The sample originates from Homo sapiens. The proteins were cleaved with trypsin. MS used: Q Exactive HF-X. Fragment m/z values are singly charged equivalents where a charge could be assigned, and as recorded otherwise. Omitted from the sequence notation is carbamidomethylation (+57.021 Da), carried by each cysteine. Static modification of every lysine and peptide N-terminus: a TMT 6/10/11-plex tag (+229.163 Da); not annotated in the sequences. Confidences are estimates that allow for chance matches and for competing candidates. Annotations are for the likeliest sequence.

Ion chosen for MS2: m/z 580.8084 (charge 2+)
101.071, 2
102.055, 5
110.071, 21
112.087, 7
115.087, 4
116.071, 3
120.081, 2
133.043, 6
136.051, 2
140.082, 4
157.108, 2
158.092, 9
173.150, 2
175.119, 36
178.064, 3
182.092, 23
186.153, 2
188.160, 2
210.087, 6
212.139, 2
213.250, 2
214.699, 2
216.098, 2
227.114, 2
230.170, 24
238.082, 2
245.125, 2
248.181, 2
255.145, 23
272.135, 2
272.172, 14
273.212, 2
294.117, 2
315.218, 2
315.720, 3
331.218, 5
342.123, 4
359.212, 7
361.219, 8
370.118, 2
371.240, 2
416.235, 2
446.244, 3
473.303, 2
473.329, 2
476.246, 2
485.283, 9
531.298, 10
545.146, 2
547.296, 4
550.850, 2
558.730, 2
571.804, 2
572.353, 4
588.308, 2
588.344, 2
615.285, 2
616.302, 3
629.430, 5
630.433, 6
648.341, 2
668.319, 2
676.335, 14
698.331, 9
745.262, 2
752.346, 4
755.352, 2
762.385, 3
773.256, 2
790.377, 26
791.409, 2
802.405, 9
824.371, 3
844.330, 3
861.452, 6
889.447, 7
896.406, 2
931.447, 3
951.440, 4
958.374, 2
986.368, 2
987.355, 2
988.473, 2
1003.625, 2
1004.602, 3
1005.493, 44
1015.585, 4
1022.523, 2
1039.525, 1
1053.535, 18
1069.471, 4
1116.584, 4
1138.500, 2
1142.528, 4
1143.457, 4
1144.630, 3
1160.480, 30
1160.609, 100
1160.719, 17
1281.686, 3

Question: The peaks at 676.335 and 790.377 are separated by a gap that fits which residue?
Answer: Measured gap 114.042 versus residue mass 114.043: a match to asparagine (N).

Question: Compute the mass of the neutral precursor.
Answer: A neutral mass of 1159.602 Da follows from (m/z − 1.00728) × 2.

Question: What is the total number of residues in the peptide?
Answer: Residues: 8.

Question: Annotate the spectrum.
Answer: 102.055 imm E; 112.087 imm R-NH3; 157.108 y1-H2O; 158.092 y1-NH3; 175.119 y1; 230.170 tag ion; 255.145 y2-NH3; 272.172 y2; 331.218 a1; 359.212 b1; 371.240 y3; 446.244 b2; 485.283 y4; 547.296 b3; 571.804 prec-H2O++; 648.341 a4; 676.335 b4; 762.385 a5; 790.377 b5; 802.405 y7; 861.452 a6; 889.447 b6; 1160.609 prec

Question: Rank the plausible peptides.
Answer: ESTENVPR
Match probability: 99%
Lower-ranked matches: none in contention

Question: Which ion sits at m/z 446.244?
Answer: m/z 446.244 is due to b2, that is, the first 2 residues (ES), charge 1+.

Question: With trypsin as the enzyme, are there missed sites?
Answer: No missed cleavages.